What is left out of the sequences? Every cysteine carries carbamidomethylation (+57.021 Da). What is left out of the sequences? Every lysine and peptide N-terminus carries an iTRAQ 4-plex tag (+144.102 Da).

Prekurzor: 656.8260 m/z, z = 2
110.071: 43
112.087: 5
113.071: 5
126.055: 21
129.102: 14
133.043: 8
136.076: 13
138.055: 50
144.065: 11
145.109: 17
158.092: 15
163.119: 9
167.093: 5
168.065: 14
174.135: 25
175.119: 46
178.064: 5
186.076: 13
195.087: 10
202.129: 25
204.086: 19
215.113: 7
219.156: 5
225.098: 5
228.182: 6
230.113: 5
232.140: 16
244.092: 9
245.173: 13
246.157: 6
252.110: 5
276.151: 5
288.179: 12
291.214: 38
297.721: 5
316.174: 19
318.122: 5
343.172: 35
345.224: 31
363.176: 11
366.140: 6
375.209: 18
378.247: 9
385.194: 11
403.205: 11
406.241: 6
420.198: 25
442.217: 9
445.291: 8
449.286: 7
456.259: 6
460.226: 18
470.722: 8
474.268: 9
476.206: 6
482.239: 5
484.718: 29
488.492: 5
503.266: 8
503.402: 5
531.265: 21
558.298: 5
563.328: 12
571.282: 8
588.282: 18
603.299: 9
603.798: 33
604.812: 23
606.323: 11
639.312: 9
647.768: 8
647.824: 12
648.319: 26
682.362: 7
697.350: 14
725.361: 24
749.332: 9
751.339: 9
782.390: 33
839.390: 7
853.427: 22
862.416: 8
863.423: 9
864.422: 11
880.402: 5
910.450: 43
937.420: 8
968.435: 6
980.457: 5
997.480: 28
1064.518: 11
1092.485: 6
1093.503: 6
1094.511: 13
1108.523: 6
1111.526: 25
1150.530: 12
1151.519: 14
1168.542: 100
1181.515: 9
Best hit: GNSGAGHNEIGR (99%)
Mods: only the fixed ones
Elemental formula: C49[13C]3H85N20[15N]O19
Mass error: -2.1 ppm
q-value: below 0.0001
Source protein: Cell adhesion molecule CEACAM10 (Ceacam10, Q61400)
Order taken from the database: none
Fragment ions: H immonium (110.07) | R-NH3 immonium (112.09) | whole tag (145.11) | y1-NH3 (158.09) | int(GH-CO) (167.09) | a1 (174.14) | y1 (175.12) | int(GH) (195.09) | b1 (202.13) | y2-NH3 (215.11) | y2 (232.14) | int(NE) (244.09) | int(HN) (252.11) | a2 (288.18) | b2 (316.17) | y3 (345.22) | b7^2 (363.18) | a3 (375.21) | b3-H2O (385.19) | b3 (403.21) | b8^2 (420.20) | b4-H2O (442.22) | y4-H2O (456.26) | b4 (460.23) | y4 (474.27) | b9-NH3^2 (476.21) | b9^2 (484.72) | a5 (503.27) | b5 (531.27) | y5-NH3 (571.28) | b6 (588.28) | parent-H2O^2 (647.82) | parent-NH3^2 (648.32) | y6 (725.36) | y7 (782.39) | b8 (839.39) | y8 (853.43) | y9 (910.45) | b9 (968.44) | y10-NH3 (980.46) | y10 (997.48) | y11-H2O (1093.50) | y11 (1111.53)

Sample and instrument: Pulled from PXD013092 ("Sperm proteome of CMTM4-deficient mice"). The specimen is from Mus musculus. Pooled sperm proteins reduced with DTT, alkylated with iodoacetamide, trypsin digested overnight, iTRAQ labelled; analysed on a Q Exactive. Sample conditions: material: sperm; itraq mix: Cmtm4 knockout and wild type. The protein sample was treated with trypsin for digestion. The data come from Q Exactive.